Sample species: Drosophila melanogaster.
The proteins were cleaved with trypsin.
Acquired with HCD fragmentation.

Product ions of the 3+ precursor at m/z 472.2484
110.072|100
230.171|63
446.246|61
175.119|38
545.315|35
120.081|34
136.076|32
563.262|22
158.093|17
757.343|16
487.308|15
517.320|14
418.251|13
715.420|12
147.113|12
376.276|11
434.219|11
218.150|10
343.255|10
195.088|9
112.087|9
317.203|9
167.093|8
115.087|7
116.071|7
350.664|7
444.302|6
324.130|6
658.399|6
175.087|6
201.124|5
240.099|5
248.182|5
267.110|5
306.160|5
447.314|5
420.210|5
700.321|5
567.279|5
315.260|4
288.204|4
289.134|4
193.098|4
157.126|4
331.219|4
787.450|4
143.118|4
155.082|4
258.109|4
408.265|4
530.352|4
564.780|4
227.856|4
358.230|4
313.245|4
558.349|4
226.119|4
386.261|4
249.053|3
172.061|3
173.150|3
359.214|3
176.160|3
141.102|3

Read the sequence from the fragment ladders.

Neutral mass 1413.723 Da (precursor m/z 472.2484, 3+).

Starting from water plus a proton (19.018), the y series reads from the C-terminus:
y1 175.119: +156.101 = R
y2 306.160: +131.041 = M
y3 434.219: +128.059 = Q
y4 563.262: +129.043 = E
y5 700.321: +137.059 = H
y6 757.343: +57.022 = G
Taking the last y ion from MH+ leaves 657.39 = a gap that this step does not resolve

With a proton (1.007) as the starting point, the b ladder from the N-terminus reads:
b1 317.203: +316.196 = S with the terminal +229.16
b2 446.246: +129.043 = E
b3 545.315: +99.069 = V
b4 658.399: +113.084 = L/I
b5 715.420: +57.021 = G

[TMT6plex]-SEVIGHEQMR is the matched peptide, and its calculated mass is 1413.724 Da. The ladders do not distinguish L from I.

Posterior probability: 0.99
Assignments: imm H at 110.072 | whole tag at 230.171 | b2+ at 446.246 | y1+ at 175.119 | b3+ at 545.315 | y4+ at 563.262 | y1-NH3+ at 158.093 | y6+ at 757.343 | a3+ at 517.320 | a2+ at 418.251 | b5+ at 715.420 | y3+ at 434.219 | internal-GH at 195.088 | imm R-NH3 at 112.087 | b1+ at 317.203 | internal-GH-CO at 167.093 | y5++ at 350.664 | internal-GHE at 324.130 | b4+ at 658.399 | internal-EQ-H2O at 240.099 | internal-HE at 267.110 | y2+ at 306.160 | y5+ at 700.321 | y2-NH3+ at 289.134 | internal-EQ at 258.109